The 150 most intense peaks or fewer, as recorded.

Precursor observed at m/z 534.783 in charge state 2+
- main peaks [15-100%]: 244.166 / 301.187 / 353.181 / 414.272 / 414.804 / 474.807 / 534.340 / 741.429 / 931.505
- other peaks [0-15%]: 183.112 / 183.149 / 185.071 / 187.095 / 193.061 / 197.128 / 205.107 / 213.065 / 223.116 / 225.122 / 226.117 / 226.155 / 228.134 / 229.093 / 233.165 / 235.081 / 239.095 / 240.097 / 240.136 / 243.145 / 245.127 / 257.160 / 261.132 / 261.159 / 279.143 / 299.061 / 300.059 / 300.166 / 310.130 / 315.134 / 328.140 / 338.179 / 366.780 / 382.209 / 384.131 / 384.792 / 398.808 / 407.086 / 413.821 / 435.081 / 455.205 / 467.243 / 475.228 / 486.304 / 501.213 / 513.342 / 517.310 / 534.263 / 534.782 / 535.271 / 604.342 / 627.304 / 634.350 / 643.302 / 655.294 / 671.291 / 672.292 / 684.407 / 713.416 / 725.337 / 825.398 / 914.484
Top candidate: HW(+3.99)GGNVLGPK
Posterior probability: 0.90
Mods: oxidation to kynurenine on W2
Molecular formula: C48H73N15O13
Share of listed intensity explained: 35%
Bonds covered: 7 of 9
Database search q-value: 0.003
Protein: Large ribosomal subunit protein eL8 (RPL7A, P62424)
Residues: 236-245
Species: Homo sapiens
Measured neutral mass: 1067.551 Da
Order taken from the database: G4-N5, P9-K10
Peaks accounted for:
226.155 y2-H2O
229.093 internal GGN
244.166 y2
301.187 y3
310.130 b2-H2O
328.140 b2
414.272 y4
513.342 y5
534.782 precursor++
627.304 a6
655.294 b6
684.407 y7
741.429 y8
825.398 b8
914.484 y9-NH3
931.505 y9

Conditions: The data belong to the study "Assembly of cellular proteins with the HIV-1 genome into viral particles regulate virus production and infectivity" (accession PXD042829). The sample is from Homo sapiens. The digest was prepared with trypsin. Spectra were acquired on Q Exactive. Fragment peaks have been charge-reduced to 1+ wherever their charge could be determined.